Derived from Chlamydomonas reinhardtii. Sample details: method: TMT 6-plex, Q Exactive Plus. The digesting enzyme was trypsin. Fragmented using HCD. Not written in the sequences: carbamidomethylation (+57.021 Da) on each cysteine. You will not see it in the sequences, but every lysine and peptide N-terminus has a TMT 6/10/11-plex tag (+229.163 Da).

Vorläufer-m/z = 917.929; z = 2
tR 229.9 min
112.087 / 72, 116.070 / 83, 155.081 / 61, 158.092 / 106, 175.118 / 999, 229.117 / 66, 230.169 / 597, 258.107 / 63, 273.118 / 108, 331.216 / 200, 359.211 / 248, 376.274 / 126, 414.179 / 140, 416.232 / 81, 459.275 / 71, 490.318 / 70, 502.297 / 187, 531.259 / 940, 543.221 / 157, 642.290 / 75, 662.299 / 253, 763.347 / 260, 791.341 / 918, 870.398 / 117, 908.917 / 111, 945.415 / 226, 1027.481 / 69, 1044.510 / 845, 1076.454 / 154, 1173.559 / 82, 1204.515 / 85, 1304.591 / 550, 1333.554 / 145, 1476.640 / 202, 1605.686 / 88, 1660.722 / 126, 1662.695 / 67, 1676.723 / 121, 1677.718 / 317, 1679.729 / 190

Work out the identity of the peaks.
175.12 → y1
531.26 → b3
791.34 → b5
1044.51 → y9
230.17 → whole tag
1304.59 → y11
763.35 → a5
662.30 → b4
359.21 → b1
945.42 → b7
1476.64 → y13
331.22 → a1
502.30 → y4
543.22 → internal-PGMQE
1076.45 → b8
1333.55 → b10
414.18 → internal-PGMQ
1660.72 → b13
908.92 → precursor-H2O 2+
273.12 → y2-NH3
158.09 → y1-NH3
1204.52 → b9
1173.56 → y10
416.23 → b2
642.29 → internal-PGMQEV
112.09 → immonium R-NH3
1027.48 → y9-NH3
229.12 → internal-EV
258.11 → internal-QE
155.08 → internal-PG

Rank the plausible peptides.
EGDMEPGMQEVLDR
Confidence: almost certain

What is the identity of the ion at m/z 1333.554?
It is b10 at m/z 1333.554: the first 10 residues (EGDMEPGMQE), charge 1+.

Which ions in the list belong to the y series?
y1, y4, y9, y10, y11 and y13.

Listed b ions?
b1, b2, b3, b4, b5, b7, b8, b9, b10 and b13.